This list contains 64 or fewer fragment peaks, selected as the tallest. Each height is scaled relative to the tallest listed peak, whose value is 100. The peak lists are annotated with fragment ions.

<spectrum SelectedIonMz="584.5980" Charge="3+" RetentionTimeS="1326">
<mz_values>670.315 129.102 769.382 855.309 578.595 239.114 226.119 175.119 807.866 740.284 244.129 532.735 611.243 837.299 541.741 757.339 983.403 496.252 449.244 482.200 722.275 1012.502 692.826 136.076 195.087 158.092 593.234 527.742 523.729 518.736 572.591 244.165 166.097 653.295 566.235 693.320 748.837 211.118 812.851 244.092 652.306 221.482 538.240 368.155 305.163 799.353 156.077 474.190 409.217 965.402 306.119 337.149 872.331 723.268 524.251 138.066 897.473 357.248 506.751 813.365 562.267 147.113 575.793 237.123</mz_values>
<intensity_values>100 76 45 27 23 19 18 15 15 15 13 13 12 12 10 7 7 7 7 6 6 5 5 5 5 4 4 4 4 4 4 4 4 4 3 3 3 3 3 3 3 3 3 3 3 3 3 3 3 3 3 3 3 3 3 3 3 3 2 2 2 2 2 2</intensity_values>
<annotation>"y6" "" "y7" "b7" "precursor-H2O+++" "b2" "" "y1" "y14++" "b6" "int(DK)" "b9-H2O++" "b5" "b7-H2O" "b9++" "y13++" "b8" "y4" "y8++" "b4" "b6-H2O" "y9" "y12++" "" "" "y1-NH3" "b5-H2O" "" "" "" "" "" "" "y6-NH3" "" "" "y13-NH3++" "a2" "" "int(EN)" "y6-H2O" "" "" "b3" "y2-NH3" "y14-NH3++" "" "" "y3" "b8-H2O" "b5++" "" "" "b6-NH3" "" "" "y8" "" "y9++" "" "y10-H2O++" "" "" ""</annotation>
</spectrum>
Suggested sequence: HTENEEDKVSSSSFR, 0.99
Modified residues: none; Elemental formula: C71H110N22O30; Precursor error: -2.1 ppm; Explained intensity: 71%; Bond coverage: 12 of 14; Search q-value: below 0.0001; Source protein: Bifunctional coenzyme A synthase (COASY, Q13057); Organism: Homo sapiens; Measured neutral mass: 1750.772 Da

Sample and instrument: The sample was taken from Homo sapiens. Conditions of this sample: strain: HEK293; material: cell lysate; extract: GFP-Trap affinity pull-down. Protease for the digest: trypsin. The instrument was Q Exactive HF-X, and the fragmentation method was HCD.